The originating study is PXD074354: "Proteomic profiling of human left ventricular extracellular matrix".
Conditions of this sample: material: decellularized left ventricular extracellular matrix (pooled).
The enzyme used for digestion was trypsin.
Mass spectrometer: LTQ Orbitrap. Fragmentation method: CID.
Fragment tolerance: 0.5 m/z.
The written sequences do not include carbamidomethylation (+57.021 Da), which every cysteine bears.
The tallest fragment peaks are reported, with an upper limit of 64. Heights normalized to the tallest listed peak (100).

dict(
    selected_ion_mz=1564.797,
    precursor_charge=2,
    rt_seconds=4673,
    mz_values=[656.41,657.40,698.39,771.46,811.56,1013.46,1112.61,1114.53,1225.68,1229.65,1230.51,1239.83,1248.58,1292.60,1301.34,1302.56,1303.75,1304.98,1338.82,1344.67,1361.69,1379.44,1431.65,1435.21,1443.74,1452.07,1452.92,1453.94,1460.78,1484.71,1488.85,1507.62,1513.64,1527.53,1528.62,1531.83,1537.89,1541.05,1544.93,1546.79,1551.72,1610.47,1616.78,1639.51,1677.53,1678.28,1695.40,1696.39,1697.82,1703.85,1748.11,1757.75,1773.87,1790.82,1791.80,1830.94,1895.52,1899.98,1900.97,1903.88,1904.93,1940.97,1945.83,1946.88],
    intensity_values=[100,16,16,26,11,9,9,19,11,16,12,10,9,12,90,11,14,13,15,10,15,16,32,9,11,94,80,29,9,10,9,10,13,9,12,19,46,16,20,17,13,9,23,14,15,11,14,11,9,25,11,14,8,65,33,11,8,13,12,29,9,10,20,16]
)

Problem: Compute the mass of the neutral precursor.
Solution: A neutral mass of 3127.579 Da follows from (m/z − 1.00728) × 2.

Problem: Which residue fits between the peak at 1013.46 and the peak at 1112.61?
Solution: Peak-to-peak difference 99.15; matches valine (V), residue mass 99.07.

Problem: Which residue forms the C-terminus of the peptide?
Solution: It is lysine (K).

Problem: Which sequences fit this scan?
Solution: IEEGVPQFLVLISSGKSDDEVDDPAVELK
Confidence: 0.99
Other candidates: n/a

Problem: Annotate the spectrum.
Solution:
y6 656.41
y7 771.46
y10 1114.53
y11 1229.65
y12 1344.67
y13 1431.65
y15 1616.78
y16 1703.85
y17 1790.82
y18 1903.88
y24²⁺ 1301.34
y26²⁺ 1379.44
y27²⁺ 1443.74
b9 1013.46
b10 1112.61
b11 1225.68
b12 1338.82
b16 1697.82
b18 1899.98
y6 M+1 657.40
y11 M+1 1230.51
y17 M+1 1791.80
b18 M+1 1900.97
y18 M+1 1904.93

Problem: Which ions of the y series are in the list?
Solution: y6, y7, y10, y11, y12, y13, y15, y16, y17, y18, y24, y26 and y27.

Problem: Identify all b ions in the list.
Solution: b9, b10, b11, b12, b16 and b18.

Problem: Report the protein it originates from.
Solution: Collagen alpha-3(VI) chain (COL6A3, P12111), residues 1332 to 1360.